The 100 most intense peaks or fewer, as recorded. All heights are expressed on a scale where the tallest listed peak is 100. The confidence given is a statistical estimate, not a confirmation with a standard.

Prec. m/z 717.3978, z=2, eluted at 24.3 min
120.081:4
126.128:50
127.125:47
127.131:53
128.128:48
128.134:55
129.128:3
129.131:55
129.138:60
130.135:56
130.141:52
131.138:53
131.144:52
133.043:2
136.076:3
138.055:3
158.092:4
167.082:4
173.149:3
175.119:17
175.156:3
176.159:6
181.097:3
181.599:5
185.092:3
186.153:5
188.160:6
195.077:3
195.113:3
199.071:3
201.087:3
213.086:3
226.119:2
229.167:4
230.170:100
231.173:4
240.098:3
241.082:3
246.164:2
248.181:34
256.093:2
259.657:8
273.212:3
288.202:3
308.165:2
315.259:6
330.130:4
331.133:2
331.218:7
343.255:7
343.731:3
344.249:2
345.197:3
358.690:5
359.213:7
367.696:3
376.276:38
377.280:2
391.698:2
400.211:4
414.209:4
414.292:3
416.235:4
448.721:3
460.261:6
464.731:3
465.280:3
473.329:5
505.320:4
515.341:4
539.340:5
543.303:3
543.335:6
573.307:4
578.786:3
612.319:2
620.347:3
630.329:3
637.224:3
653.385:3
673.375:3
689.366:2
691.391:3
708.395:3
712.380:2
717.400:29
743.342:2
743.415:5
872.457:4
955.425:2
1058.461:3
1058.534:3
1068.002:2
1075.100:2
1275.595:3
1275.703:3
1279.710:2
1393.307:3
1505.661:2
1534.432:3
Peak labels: y1 +K[TMT6plex] (376.276), b1 +[TMT6plex]-L (343.255), b2 +A (414.292), b3 +E (543.335), b5 +AE (743.415), b6 +E (872.457), y4-H2O (673.375), a1 (315.259), a3 (515.341), parent-H2O++ (708.395), parent++ (717.400), whole tag (230.170), tag reporter (126.128), tag reporter (127.125), tag reporter (127.131), tag reporter (128.128), tag reporter (128.134), tag reporter (129.128), tag reporter (129.131), tag reporter (129.138), tag reporter (130.135), tag reporter (130.141), tag reporter (131.138), tag reporter (131.144), whole tag isotope (231.173), y1 isotope (377.280)
Best match: [TMT6plex]-LAEAEEADK[TMT6plex]
Reliability: 0.98
Formula: C56[13C]8H106N12[15N]2O22
Monoisotopic mass: 1432.7815 Da
Precursor mass error: -0.3 ppm
Matched intensity: 73%
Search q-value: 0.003
Neutral mass: 1432.781 Da
Residues whose order the peaks leave open: A4-E5, A7-D8

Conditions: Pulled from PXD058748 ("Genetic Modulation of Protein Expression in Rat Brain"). The sample comes from Rattus norvegicus. The sample: material: whole brain. The digestion used trypsin. Acquisition details: instrument Orbitrap Fusion, fragmentation HCD.